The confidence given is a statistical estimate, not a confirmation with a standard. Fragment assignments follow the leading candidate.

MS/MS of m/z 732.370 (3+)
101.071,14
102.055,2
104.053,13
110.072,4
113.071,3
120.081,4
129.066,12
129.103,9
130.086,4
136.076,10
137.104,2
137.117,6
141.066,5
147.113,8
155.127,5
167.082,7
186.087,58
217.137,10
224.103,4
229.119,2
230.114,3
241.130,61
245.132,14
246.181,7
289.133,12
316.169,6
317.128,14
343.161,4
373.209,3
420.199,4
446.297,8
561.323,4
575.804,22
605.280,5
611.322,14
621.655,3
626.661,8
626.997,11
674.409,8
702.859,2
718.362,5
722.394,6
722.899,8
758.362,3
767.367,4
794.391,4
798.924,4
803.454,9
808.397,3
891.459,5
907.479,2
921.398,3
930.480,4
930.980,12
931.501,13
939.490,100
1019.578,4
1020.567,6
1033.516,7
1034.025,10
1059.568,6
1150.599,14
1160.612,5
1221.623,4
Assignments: 101.071: a(2)+ | 102.055: immonium E | 104.053: immonium M | 110.072: immonium H | 129.066: b(2)+ | 129.103: y(1)-H2O+ | 130.086: y(1)-NH3+ | 147.113: y(1)+ | 186.087: b(3)+ | 229.119: int(LD) | 230.114: int(TQ) | 246.181: y(2)+ | 289.133: a(4)+ | 317.128: b(4)+ | 420.199: int(PGQH) | 446.297: y(4)+ | 561.323: y(5)+ | 605.280: int(PGQHGQ) | 674.409: y(6)+ | 803.454: y(7)+ | 921.398: b(10)+ | 930.480: y(17)-H2O++ | 930.980: y(17)-NH3++ | 931.501: y(8)+ | 939.490: y(17)++ | 1033.516: y(19)++ | 1034.025: y(19)++ 13C | 1059.568: y(9)+ | 1160.612: y(10)+
Proposed sequence: GAGMPGQHGQITQQELDTVVK picked at isotope +1 (strong, 90%)
Mods: none
Chemical formula: C92H152N28O32S
Explained intensity: 56%
Neutral mass: 2194.088 Da (M+1 peak)
Residues the ladder does not order: G1-A2, P5-Q10, T18-V19

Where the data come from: Source species: Homo sapiens. Sample conditions: material: cells; strain: 143B.TK- and its rho0 derivative (mixed); method: SILAC labelling, Q Exactive; silac mix: rho0 cells versus parental 143B.TK- cells. The digestion used trypsin. Ions fragmented via HCD.